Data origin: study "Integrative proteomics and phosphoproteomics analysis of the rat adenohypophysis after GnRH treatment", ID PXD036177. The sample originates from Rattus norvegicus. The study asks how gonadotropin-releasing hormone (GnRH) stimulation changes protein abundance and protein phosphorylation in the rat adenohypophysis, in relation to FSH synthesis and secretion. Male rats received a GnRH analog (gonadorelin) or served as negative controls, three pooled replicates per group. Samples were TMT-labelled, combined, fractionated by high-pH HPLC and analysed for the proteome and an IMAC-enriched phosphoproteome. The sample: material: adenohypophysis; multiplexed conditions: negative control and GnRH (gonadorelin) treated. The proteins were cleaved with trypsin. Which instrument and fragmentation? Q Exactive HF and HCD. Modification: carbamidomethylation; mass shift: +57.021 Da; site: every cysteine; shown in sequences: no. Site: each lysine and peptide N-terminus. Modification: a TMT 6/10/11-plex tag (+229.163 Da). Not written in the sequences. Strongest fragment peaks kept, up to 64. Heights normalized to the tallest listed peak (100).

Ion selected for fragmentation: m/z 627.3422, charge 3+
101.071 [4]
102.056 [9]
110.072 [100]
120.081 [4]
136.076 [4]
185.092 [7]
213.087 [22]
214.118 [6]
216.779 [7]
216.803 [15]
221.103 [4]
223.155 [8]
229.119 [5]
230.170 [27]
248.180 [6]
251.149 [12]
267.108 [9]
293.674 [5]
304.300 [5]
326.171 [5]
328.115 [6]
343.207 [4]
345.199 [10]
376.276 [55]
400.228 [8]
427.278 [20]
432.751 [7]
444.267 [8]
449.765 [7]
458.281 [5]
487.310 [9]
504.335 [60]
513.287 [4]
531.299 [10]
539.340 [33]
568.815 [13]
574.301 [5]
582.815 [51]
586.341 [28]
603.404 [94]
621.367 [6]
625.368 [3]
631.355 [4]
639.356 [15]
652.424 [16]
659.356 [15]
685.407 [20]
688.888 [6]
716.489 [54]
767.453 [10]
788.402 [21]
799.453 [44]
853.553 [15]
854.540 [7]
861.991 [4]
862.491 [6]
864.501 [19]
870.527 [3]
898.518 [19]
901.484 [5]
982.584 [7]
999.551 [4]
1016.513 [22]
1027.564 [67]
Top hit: DVSQELDPDLYK (0.99)
Formula: C78[13C]8H136N16[15N]2O28 | Calculated mass: 1878.9981 Da | Error: +3.6 ppm | Matched intensity: 27% | Bond coverage: 11 of 11 | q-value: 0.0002 | Organism: Rattus norvegicus | Observed mass: 1879.005 Da
Annotation:
101.07,Q immonium
102.06,E immonium
136.08,Y immonium
230.17,tag ion
326.17,int(LDP)
328.12,int(DPD)
345.20,b1
376.28,y1
432.75,y5 2+
444.27,b2
513.29,b3-H2O
531.30,b3
539.34,y2
652.42,y3
659.36,b4
767.45,y4
788.40,b5
864.50,y5
901.48,b6
1016.51,b7
Further peaks fit a co-eluting peptide: DLQVNVEHLVQK [z=3] - b2 458.28, y2 504.34, b3 586.34, y3 603.40, b4 685.41, y4 716.49, b5 799.45, y5 853.55, b6 898.52, y6 982.58, b7 1027.56